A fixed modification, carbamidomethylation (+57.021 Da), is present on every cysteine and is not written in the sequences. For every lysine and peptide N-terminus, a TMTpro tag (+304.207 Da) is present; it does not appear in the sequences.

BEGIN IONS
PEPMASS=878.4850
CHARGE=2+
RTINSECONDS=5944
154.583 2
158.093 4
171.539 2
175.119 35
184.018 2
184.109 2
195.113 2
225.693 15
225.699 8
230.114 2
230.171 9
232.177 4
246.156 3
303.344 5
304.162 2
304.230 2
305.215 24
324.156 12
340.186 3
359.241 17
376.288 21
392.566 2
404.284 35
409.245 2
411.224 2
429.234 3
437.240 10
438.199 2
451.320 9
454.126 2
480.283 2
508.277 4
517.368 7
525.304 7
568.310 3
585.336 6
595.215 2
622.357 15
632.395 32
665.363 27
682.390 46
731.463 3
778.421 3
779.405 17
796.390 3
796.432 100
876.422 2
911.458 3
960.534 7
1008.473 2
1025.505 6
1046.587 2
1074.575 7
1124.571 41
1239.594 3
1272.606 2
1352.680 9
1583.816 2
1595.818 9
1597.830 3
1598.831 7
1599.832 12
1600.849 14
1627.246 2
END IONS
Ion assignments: 175.119: y1, 246.156: y2, 359.241: y3, 585.336: y5, 682.390: y6, 796.432: y7, 911.458: y8, 1025.505: y9, 1124.571: y10, 1239.594: y11, 1352.680: y12, 404.284: b1, 517.368: b2, 632.395: b3, 731.463: b4, 960.534: b6, 1074.575: b7, 158.093: y1-NH3, 568.310: y5-NH3, 665.363: y6-NH3, 778.421: y7-H2O, 779.405: y7-NH3, 1008.473: y9-NH3, 376.288: a1, 1046.587: a7, 195.113: PP internal, 324.156: PPE internal, 340.186: PEL internal, 411.224: PELA internal, 437.240: PPEL internal, 438.199: NPPE internal, 508.277: PPELA internal, 305.215: whole tag
Best match: VLDVNDNPPELAR
Chance of being right: 99%
Modified residues: only the fixed ones | Formula: C70[13C]7H127N19[15N]2O25 | Error: +3.8 ppm | Intensity explained: 76% | Bonds covered: 11 of 12 | Residues the ladder does not order: P9-E10

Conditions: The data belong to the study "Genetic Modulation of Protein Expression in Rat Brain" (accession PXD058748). Sample: Rattus norvegicus. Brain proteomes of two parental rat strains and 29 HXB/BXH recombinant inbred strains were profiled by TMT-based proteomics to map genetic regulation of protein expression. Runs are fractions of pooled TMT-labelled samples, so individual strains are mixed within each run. The sample: material: whole brain. Proteolytic enzyme: trypsin. Instrument: Orbitrap Fusion (fragmentation by HCD).